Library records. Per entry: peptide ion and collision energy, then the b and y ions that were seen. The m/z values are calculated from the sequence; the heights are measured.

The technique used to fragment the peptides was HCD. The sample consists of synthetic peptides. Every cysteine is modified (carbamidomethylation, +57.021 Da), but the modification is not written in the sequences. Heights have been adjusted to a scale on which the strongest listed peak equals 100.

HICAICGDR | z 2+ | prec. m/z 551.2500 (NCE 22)
<peaks>
{175.119, 9.3} (y1)
{251.150, 71.8} (b2)
{347.167, 1.8} (y3)
{411.181, 3.8} (b3)
{482.218, 4.0} (b4)
{482.721, 9.9} (y8++)
{507.198, 6.7} (y4)
{595.302, 4.3} (b5)
{620.282, 4.9} (y5)
{691.319, 9.2} (y6)
{755.333, 1.3} (b6)
{851.350, 100.0} (y7)
{927.381, 8.6} (b8)
{964.434, 19.2} (y8)
</peaks>

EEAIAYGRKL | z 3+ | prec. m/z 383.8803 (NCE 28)
<peaks>
{132.102, 3.0} (y1)
{237.163, 1.1} (y4++)
{259.092, 2.3} (b2)
{260.197, 3.3} (y2)
{318.695, 26.5} (y5++)
{330.130, 1.8} (b3)
{354.214, 33.8} (y6++)
{410.756, 6.2} (y7++)
{416.298, 1.6} (y3)
{443.214, 0.7} (b4)
{446.274, 3.1} (y8++)
{473.319, 62.4} (y4)
{636.383, 67.5} (y5)
{707.420, 100.0} (y6)
{820.504, 4.5} (y7)
</peaks>

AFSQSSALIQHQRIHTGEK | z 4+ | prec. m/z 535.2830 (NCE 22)
<peaks>
{147.113, 2.6} (y1)
{219.113, 15.9} (b2)
{306.145, 3.8} (b3)
{434.203, 3.0} (b4)
{484.767, 1.6} (y8++)
{539.966, 4.4} (y14+++)
{553.297, 1.8} (y9++)
{568.969, 31.7} (b15+++)
{568.976, 31.7} (y15+++)
{611.662, 11.0} (y16+++)
{617.326, 3.5} (y10++)
{640.673, 100.0} (y17+++)
{673.868, 5.4} (y11++)
{689.696, 6.6} (y18+++)
{730.410, 3.3} (y12++)
{765.929, 3.2} (y13++)
{809.445, 4.9} (y14++)
{852.950, 13.7} (b15++)
{852.961, 13.7} (y15++)
</peaks>